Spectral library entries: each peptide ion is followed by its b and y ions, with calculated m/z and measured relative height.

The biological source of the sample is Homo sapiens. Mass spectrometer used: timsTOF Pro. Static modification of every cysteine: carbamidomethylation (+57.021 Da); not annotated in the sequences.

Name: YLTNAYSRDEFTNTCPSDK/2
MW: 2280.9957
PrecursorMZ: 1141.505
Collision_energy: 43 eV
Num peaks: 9
446.225 925 y4
606.255 862 y5
821.346 620 y7
922.393 116 y8
969.479 873 b8
1069.462 999 y9
1198.505 221 y10
1213.548 999 b10
1575.707 915 b13

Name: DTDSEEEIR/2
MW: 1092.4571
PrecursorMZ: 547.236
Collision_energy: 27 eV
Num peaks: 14
217.082 316 b2
288.203 237 y2
332.109 177 b3
417.246 314 y3
419.141 148 b4
546.288 719 y4
548.183 47 b5
675.331 327 y5
677.226 82 b6
762.363 933 y6
806.269 53 b7
877.390 999 y7
919.353 11 b8
978.437 128 y8

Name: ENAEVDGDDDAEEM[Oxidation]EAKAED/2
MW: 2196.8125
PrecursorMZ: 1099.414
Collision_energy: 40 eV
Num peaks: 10
263.087 770 y2
334.124 752 y3
444.173 999 b4
462.219 861 y4
533.257 852 y5
543.241 467 b5
658.268 990 b6
662.299 550 y6
938.377 614 y8
1060.370 614 b10

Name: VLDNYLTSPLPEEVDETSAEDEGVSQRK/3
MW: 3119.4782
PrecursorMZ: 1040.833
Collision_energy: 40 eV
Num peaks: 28
328.187 625 b3
402.222 999 y7 2+
442.230 506 b4
459.736 826 y8 2+
518.305 420 y4
603.291 46 y11 2+
605.293 739 b5
617.373 383 y5
674.394 228 y6
718.377 452 b6
775.850 356 y14 2+
803.437 246 y7
819.425 224 b7
825.384 160 y15 2+
889.906 502 y16 2+
906.457 415 b8
918.464 383 y8
1002.953 347 y18 2+
1003.509 283 b9
1047.506 141 y9
1108.022 392 y20 2+
1116.594 46 b10
1151.538 698 y21 2+
1202.062 611 y22 2+
1258.604 917 y23 2+
1340.135 196 y24 2+
1435.666 82 y13
1454.670 246 y26 2+

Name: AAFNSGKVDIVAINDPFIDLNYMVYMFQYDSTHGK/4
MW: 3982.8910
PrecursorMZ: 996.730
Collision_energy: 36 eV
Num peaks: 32
404.193 360 b4
442.241 326 y4
445.722 38 b9 2+
491.225 284 b5
502.264 411 b10 2+
551.798 330 b11 2+
587.317 724 b12 2+
643.859 601 b13 2+
644.300 326 y6
676.341 284 b7
688.801 339 y11 2+
700.880 385 b14 2+
758.394 999 b15 2+
775.410 250 b8
806.920 381 b16 2+
807.363 195 y7
880.454 673 b17 2+
885.387 428 y14 2+
890.437 601 b9
935.422 178 y8
936.996 385 b18 2+
1003.521 546 b10
1082.490 195 y9
1102.589 207 b11
1113.006 305 y18 2+
1173.626 258 b12
1235.066 605 y20 2+
1286.710 216 b13
1292.580 292 y21 2+
1349.601 241 y22 2+
1376.594 203 y11
1515.780 241 b15

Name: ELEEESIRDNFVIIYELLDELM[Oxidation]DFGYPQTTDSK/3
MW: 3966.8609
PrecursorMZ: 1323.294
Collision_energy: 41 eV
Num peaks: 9
349.172 663 y3
450.219 783 y4
776.378 831 y7
925.962 176 b15 2+
939.442 120 y8
990.483 248 b16 2+
1103.568 999 b18 2+
1303.633 80 y22 2+
1362.617 384 b11

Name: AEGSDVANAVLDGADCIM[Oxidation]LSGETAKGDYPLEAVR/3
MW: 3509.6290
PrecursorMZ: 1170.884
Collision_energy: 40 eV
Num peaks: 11
630.273 512 b7
724.873 999 y13 2+
744.316 480 b8
796.899 500 y15 2+
815.353 307 b9
847.467 435 y7
914.421 403 b10
1156.548 608 y21 2+
1242.573 577 y23 2+
1299.115 788 y24 2+
1476.708 70 y28 2+

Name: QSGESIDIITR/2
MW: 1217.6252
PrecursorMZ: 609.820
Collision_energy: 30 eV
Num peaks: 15
216.098 178 b2
276.167 342 y2
389.251 422 y3
402.162 195 b4
489.194 55 b5
502.335 527 y4
602.278 172 b6
617.362 999 y5
717.305 166 b7
730.446 426 y6
817.478 73 y7
943.473 82 b9
946.520 208 y8
1003.542 75 y9
1090.574 130 y10

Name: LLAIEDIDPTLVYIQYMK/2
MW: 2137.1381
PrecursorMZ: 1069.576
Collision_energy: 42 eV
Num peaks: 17
227.175 676 b2
298.213 691 b3
411.297 999 b4
441.217 639 y3
569.275 330 y4
655.366 654 b6
682.359 323 y5
768.450 931 b7
845.423 188 y6
883.477 263 b8
944.491 623 y7
1057.575 413 y8
1081.578 346 b10
1158.623 278 y9
1255.676 368 y10
1293.730 338 b12
1370.702 428 y11

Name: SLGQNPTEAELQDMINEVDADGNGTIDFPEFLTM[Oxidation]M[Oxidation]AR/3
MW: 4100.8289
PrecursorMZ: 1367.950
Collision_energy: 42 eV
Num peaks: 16
246.156 627 y2
386.203 262 b4
500.246 554 b5
641.275 365 y5
698.347 569 b7
751.855 503 y12 2+
827.389 503 b8
973.935 839 y17 2+
1027.469 744 b10
1030.470 365 y8
1127.522 372 y9
1140.553 299 b11
1238.044 999 y22 2+
1268.612 357 b12
1383.639 576 b13
1514.679 66 b14

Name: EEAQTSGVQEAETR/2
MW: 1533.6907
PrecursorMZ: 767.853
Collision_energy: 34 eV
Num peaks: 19
259.092 636 b2
276.167 768 y2
330.130 433 b3
405.209 699 y3
458.188 566 b4
476.246 734 y4
559.236 776 b5
605.289 887 y5
646.268 803 b6
703.289 636 b7
733.348 622 y6
802.358 545 b8
832.416 510 y7
889.437 370 y8
930.416 538 b9
976.469 859 y9
1077.517 321 y10
1205.576 384 y11
1276.613 999 y12

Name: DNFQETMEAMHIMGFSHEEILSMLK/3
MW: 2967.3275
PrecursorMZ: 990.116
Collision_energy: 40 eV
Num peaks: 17
230.077 904 b2
377.146 970 b3
505.204 561 b4
591.353 897 y5
704.438 66 y6
735.294 503 b6
833.480 284 y7
866.335 328 b7
886.447 999 y15 2+
951.967 438 y16 2+
987.486 715 y17 2+
1052.007 802 y18 2+
1066.415 379 b9
1117.527 510 y19 2+
1168.051 547 y20 2+
1232.573 357 y21 2+
1355.076 401 b23 2+